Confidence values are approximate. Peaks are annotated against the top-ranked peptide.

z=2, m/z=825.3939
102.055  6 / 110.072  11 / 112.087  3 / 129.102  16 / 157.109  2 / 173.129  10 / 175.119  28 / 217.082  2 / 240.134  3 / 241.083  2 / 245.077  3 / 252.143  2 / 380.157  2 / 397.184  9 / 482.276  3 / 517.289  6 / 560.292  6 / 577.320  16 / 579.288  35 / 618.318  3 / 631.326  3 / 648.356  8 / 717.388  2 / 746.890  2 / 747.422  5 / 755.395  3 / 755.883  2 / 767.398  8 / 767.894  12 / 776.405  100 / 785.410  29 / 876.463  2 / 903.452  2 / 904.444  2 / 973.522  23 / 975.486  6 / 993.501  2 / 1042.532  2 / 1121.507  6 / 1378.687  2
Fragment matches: [(776.41, "precursor-H3PO4²⁺"), (579.29, "b5-H3PO4"), (175.12, "y1"), (973.52, "y9"), (577.32, "y5"), (110.07, "imm(H)"), (397.18, "b3"), (648.36, "y6"), (975.49, "b9-H3PO4"), (102.06, "imm(E)"), (560.29, "y5-NH3"), (747.42, "y7"), (112.09, "imm(R-NH3)"), (631.33, "y6-NH3"), (157.11, "y1-H2O"), (380.16, "b3-NH3"), (1042.53, "y10-H3PO4"), (904.44, "b8-H3PO4"), (876.46, "y8"), (241.08, "b2")]
Candidates, best first:
#1 (-17.03)-QERLS(+79.97)PEVAPPAHR, probability 99%
PTMs: cyclisation to pyroglutamate on the N-terminus and phosphorylation on S5
Error: +0.6 ppm
Intensity explained: 70%
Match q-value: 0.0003
Protein: Smad nuclear-interacting protein 1 (SNIP1, Q8TAD8)
Protein positions: 31-44
Taxon: Homo sapiens
Neutral mass: 1648.773 Da
Residues whose order the peaks leave open: Q1-E2, L4-S5, P10-H13

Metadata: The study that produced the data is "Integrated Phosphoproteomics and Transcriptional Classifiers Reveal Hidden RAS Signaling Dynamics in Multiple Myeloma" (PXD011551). The material is from Homo sapiens. The sample: health: multiple myeloma; strain: MM.1S; extract: phosphopeptide enrichment (Fe3+-IMAC). Enzyme used for proteolysis: trypsin. MS instrument: Q Exactive Plus | fragmentation: HCD.